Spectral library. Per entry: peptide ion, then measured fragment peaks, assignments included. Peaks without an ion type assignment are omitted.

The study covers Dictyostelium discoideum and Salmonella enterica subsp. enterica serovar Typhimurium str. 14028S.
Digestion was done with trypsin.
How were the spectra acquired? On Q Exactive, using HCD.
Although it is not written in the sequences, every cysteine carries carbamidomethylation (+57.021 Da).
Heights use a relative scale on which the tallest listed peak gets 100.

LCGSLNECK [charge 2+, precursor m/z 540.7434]
'102.055': 9 "immonium E"
'129.102': 29 "y1-H2O"
'130.086': 5 "y1-NH3"
'133.042': 8 "immonium C(cam)"
'147.113': 15 "y1"
'246.127': 19 "a2"
'274.122': 24 "b2"
'305.091': 6 "int. CGS"
'307.143': 39 "y2"
'331.142': 5 "b3"
'418.175': 18 "b4"
'436.184': 7 "y3"
'475.196': 16 "y8-H2O^2"
'484.204': 25 "y8^2"
'550.229': 20 "y4"
'663.310': 8 "y5"
'750.346': 23 "y6"
'789.363': 6 "y7-H2O"
'807.361': 100 "y7"
'967.400': 45 "y8"
Confidence: secure

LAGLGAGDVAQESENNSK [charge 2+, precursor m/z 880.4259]
'143.117': 12 "int. GL-CO"
'147.112': 5 "y1"
'157.133': 15 "a2"
'171.112': 8 "int. GL"
'185.128': 29 "b2"
'228.133': 12 "int. GLG"
'234.144': 13 "y2"
'242.149': 100 "b3"
'299.170': 19 "int. VAQ"
'301.112': 9 "int. GAGD"
'327.237': 44 "a4"
'348.187': 9 "y3"
'355.233': 8 "b4"
'384.259': 14 "a5"
'412.254': 7 "b5"
'414.195': 5 "int. DVAQ"
'445.207': 5 "y4-NH3"
'455.296': 16 "a6"
'462.229': 20 "y4"
'483.291': 6 "b6"
'591.269': 12 "y5"
'637.324': 4 "b8-H2O"
'655.339': 11 "b8"
'678.302': 41 "y6"
'703.307': 5 "y14^2"
'736.396': 8 "b9-H2O"
'754.403': 6 "b9"
'759.853': 6 "y15^2"
'788.369': 5 "y16^2"
'789.329': 7 "y7-H2O"
'807.337': 30 "y7"
'871.416': 10 "precursor-H2O^2"
'917.390': 6 "y8-H2O"
'918.375': 19 "y8-NH3"
'935.399': 24 "y8"
'989.413': 7 "y9-NH3"
'1006.439': 75 "y9"
'1105.507': 25 "y10"
'1220.532': 16 "y11"
'1260.530': 7 "y12-NH3"
'1277.555': 56 "y12"
'1348.594': 19 "y13"
'1388.587': 7 "y14-NH3"
'1405.614': 57 "y14"
Confidence: secure

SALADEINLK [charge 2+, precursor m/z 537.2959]
'129.102': 18 "y1-H2O"
'130.086': 9 "y1-NH3"
'131.081': 69 "a2"
'147.112': 20 "y1"
'157.133': 32 "int. AL-CO"
'159.076': 70 "b2"
'185.128': 20 "int. AL"
'187.071': 6 "int. AD"
'200.139': 6 "int. IN-CO"
'228.133': 10 "int. IN"
'245.075': 9 "int. DE"
'254.149': 4 "b3-H2O"
'260.196': 13 "y2"
'272.159': 35 "b3"
'300.153': 11 "int. LAD"
'316.113': 11 "int. ADE"
'357.174': 5 "int. EIN"
'357.212': 10 "y3-NH3"
'374.238': 28 "y3"
'429.194': 8 "int. LADE"
'472.200': 9 "int. DEIN"
'487.322': 19 "y4"
'616.363': 20 "y5"
'731.390': 70 "y6"
'785.403': 5 "y7-NH3"
'802.426': 100 "y7"
'915.511': 28 "y8"
Confidence: secure

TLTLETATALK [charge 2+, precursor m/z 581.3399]
'129.102': 8 "y1-H2O"
'130.086': 6 "y1-NH3"
'147.112': 9 "y1"
'187.143': 100 "a2"
'197.128': 5 "b2-H2O"
'215.138': 32 "b2"
'243.132': 2 "int. LE"
'260.195': 2 "y2"
'298.174': 6 "b3-H2O"
'316.184': 5 "b3"
'331.232': 3 "y3"
'432.279': 4 "y4"
'503.313': 4 "y5"
'572.332': 2 "precursor-H2O^2"
'604.366': 8 "y6"
'715.396': 2 "y7-H2O"
'733.409': 16 "y7"
'846.487': 10 "y8"
'947.540': 23 "y9"
Confidence: secure

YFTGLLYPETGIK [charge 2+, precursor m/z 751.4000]
'120.080': 48 "immonium F"
'129.102': 9 "y1-H2O"
'130.086': 6 "y1-NH3"
'136.075': 96 "immonium Y"
'147.112': 11 "y1"
'159.076': 7 "int. TG"
'221.128': 3 "int. FT-CO"
'227.102': 7 "int. PE"
'231.095': 6 "int. ET"
'249.122': 9 "int. FT"
'254.149': 8 "int. TGL-H2O"
'272.159': 27 "int. TGL"
'283.143': 91 "a2"
'284.193': 5 "int. GLL"
'288.133': 5 "int. FTG-H2O"
'306.143': 5 "int. FTG"
'311.138': 31 "b2"
'317.217': 9 "y3"
'328.150': 7 "int. PET"
'385.171': 7 "int. PETG"
'385.243': 6 "int. TGLL"
'412.185': 6 "b3"
'418.264': 26 "y4"
'451.193': 6 "b4-H2O"
'469.207': 4 "b4"
'498.254': 11 "int. PETGI"
'547.308': 4 "y5"
'554.296': 7 "a5"
'564.281': 6 "b5-H2O"
'582.290': 5 "b5"
'626.350': 5 "y6-H2O"
'644.359': 100 "y6"
'677.366': 5 "b6-H2O"
'789.409': 5 "y7-H2O"
'807.421': 58 "y7"
'920.506': 38 "y8"
'1033.588': 8 "y9"
'1090.611': 18 "y10"
'1191.657': 26 "y11"
Confidence: secure

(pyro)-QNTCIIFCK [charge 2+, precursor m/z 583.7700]
'120.081': 13 "immonium F"
'129.102': 11 "y1-H2O"
'130.086': 17 "y1-NH3"
'133.043': 29 "immonium C(cam)"
'147.112': 30 "y1"
'208.071': 4 "b2-H2O"
'209.055': 3 "b2-NH3"
'226.081': 11 "b2"
'227.174': 5 "int. II"
'233.165': 4 "int. IF-CO"
'246.126': 10 "int. CI-CO"
'261.159': 5 "int. IF"
'262.085': 8 "int. TC"
'274.120': 6 "int. CI"
'280.110': 5 "int. FC-CO"
'289.132': 12 "y2-H2O"
'290.115': 8 "y2-NH3"
'299.134': 7 "a3"
'307.142': 94 "y2"
'308.105': 24 "int. FC"
'309.118': 12 "b3-H2O"
'310.102': 3 "b3-NH3"
'327.128': 35 "b3"
'387.205': 4 "int. CII"
'421.189': 10 "int. IFC"
'454.210': 100 "y3"
'459.165': 5 "a4"
'469.149': 17 "b4-H2O"
'470.137': 6 "b4-NH3"
'487.159': 21 "b4"
'567.294': 69 "y4"
'572.248': 4 "a5"
'600.243': 7 "b5"
'680.378': 31 "y5"
'840.405': 11 "y6"
Confidence: secure